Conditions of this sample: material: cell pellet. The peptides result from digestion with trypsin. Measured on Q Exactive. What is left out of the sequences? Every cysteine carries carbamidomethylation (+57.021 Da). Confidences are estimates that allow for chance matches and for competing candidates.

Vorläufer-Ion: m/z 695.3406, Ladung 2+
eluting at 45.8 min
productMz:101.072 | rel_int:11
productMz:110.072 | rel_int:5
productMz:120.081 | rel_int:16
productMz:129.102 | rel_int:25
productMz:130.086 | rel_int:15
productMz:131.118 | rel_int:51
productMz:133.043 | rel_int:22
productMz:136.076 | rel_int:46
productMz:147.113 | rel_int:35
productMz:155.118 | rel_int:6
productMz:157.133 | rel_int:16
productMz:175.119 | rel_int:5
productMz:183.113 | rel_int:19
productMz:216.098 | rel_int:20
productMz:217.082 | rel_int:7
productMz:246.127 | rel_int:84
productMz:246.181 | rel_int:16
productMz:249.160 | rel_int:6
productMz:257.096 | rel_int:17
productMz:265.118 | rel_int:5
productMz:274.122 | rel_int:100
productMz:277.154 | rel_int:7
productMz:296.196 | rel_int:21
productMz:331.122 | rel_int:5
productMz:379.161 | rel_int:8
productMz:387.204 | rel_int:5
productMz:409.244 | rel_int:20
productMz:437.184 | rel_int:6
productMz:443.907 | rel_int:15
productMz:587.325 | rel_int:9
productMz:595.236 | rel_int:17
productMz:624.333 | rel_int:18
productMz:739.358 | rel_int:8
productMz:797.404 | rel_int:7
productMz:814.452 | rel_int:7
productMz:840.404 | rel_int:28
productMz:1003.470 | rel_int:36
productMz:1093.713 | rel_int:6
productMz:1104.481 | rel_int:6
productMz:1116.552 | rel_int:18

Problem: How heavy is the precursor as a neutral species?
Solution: The value is 1388.667 Da, the product of (m/z − 1.00728) and 2.

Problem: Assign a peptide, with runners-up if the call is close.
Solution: ICLYTDSQYVK (0.99)

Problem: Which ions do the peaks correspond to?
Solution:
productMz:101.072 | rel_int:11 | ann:imm Q
productMz:110.072 | rel_int:5 | ann:none
productMz:120.081 | rel_int:16 | ann:none
productMz:129.102 | rel_int:25 | ann:y1-H2O+
productMz:130.086 | rel_int:15 | ann:y1-NH3+
productMz:131.118 | rel_int:51 | ann:none
productMz:133.043 | rel_int:22 | ann:imm C(cam)
productMz:136.076 | rel_int:46 | ann:imm Y
productMz:147.113 | rel_int:35 | ann:y1+
productMz:155.118 | rel_int:6 | ann:none
productMz:157.133 | rel_int:16 | ann:none
productMz:175.119 | rel_int:5 | ann:none
productMz:183.113 | rel_int:19 | ann:none
productMz:216.098 | rel_int:20 | ann:int. SQ
productMz:217.082 | rel_int:7 | ann:int. TD
productMz:246.127 | rel_int:84 | ann:a2+
productMz:246.181 | rel_int:16 | ann:y2+
productMz:249.160 | rel_int:6 | ann:int. LY-CO
productMz:257.096 | rel_int:17 | ann:none
productMz:265.118 | rel_int:5 | ann:int. YT
productMz:274.122 | rel_int:100 | ann:b2+
productMz:277.154 | rel_int:7 | ann:int. LY
productMz:296.196 | rel_int:21 | ann:none
productMz:331.122 | rel_int:5 | ann:int. DSQ
productMz:379.161 | rel_int:8 | ann:int. SQY
productMz:387.204 | rel_int:5 | ann:b3+
productMz:409.244 | rel_int:20 | ann:y3+
productMz:437.184 | rel_int:6 | ann:int. CLY
productMz:443.907 | rel_int:15 | ann:none
productMz:587.325 | rel_int:9 | ann:none
productMz:595.236 | rel_int:17 | ann:none
productMz:624.333 | rel_int:18 | ann:y5+
productMz:739.358 | rel_int:8 | ann:y6+
productMz:797.404 | rel_int:7 | ann:none
productMz:814.452 | rel_int:7 | ann:none
productMz:840.404 | rel_int:28 | ann:y7+
productMz:1003.470 | rel_int:36 | ann:y8+
productMz:1093.713 | rel_int:6 | ann:none
productMz:1104.481 | rel_int:6 | ann:none
productMz:1116.552 | rel_int:18 | ann:y9+